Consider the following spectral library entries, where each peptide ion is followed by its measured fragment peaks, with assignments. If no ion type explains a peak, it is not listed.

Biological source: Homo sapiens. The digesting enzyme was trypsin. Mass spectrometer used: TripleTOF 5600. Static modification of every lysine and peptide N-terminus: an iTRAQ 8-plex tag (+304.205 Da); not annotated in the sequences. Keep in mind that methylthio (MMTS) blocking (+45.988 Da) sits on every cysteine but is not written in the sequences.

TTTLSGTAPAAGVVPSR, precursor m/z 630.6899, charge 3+
<peaks>
1. 158.093/13 = y1-NH3
2. 175.120/27 = y1
3. 240.136/75 = internal-APA
4. 299.170/16 = y6-NH3++
5. 342.180/48 = y3-NH3
6. 359.200/23 = y3
7. 427.250/15 = y9++
8. 458.276/27 = y4
9. 489.294/13 = b2-H2O
10. 590.343/41 = b3-H2O
11. 608.349/39 = b3
12. 614.360/100 = y6
13. 685.393/91 = y7
14. 721.441/63 = b4
15. 756.450/26 = y8
16. 853.492/99 = y9
17. 948.522/20 = b7-H2O
18. 966.548/13 = b7
19. 1037.559/19 = b8
</peaks>
Assignment confidence: confident, 99%

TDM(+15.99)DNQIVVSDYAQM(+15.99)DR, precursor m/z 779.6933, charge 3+
<peaks>
1. 136.078/10 = immonium Y
2. 175.121/17 = y1
3. 305.212/4 = intact tag
4. 406.264/9 = b1
5. 521.288/22 = b2
6. 565.240/6 = y4
7. 572.273/10 = y5-CH4SO
8. 636.280/16 = y5
9. 668.310/5 = b3
10. 783.343/7 = b4
11. 799.334/4 = y6
12. 914.360/6 = y7
13. 961.452/9 = b6-CH4SO
14. 1025.448/100 = b6
15. 1036.474/23 = y9-CH4SO
16. 1100.467/20 = y9
17. 1138.531/10 = b7
</peaks>
Assignment confidence: confident, 99%

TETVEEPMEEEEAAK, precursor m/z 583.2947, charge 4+
<peaks>
1. 102.056/13 = immonium E
2. 305.210/12 = intact tag
3. 406.262/13 = b1
4. 451.317/100 = y1
5. 507.310/15 = a2
6. 522.360/32 = y2
7. 535.298/28 = b2
8. 593.389/13 = y3
9. 618.339/35 = b3-H2O
10. 636.347/27 = b3
11. 717.399/8 = b4-H2O
12. 722.438/8 = y4
13. 735.418/19 = b4
14. 864.455/14 = b5
15. 993.499/14 = b6
</peaks>
Assignment confidence: confident, 99%

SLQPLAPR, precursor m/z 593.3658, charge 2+
<peaks>
1. 175.121/65 = y1
2. 255.147/85 = y2-NH3
3. 272.172/62 = y2
4. 305.213/40 = intact tag
5. 326.186/28 = y3-NH3
6. 392.243/60 = b1
7. 487.318/22 = b2-H2O
8. 505.325/28 = b2
9. 553.346/72 = y5
10. 633.388/100 = b3
11. 681.406/40 = y6
12. 794.489/32 = y7
</peaks>
Assignment confidence: confident, 99%

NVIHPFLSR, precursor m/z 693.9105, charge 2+
<peaks>
1. 110.072/77 = immonium H
2. 175.122/100 = y1
3. 419.255/87 = b1
4. 445.241/31 = internal-PFLS
5. 518.330/46 = b2
6. 619.350/46 = y5
7. 631.405/54 = b3
8. 768.465/23 = b4
9. 968.568/31 = y8
</peaks>
Assignment confidence: fairly confident, 95%

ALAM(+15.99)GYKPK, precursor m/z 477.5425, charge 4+
<peaks>
1. 136.075/34 = immonium Y
2. 274.687/10 = y2++
3. 305.213/36 = intact tag
4. 348.257/7 = a1
5. 376.247/100 = b1
6. 451.315/86 = y1
7. 489.331/36 = b2
8. 548.362/58 = y2
9. 560.375/27 = b3
10. 653.386/7 = internal-GYK
11. 764.418/10 = b5
</peaks>
Assignment confidence: confident, 99%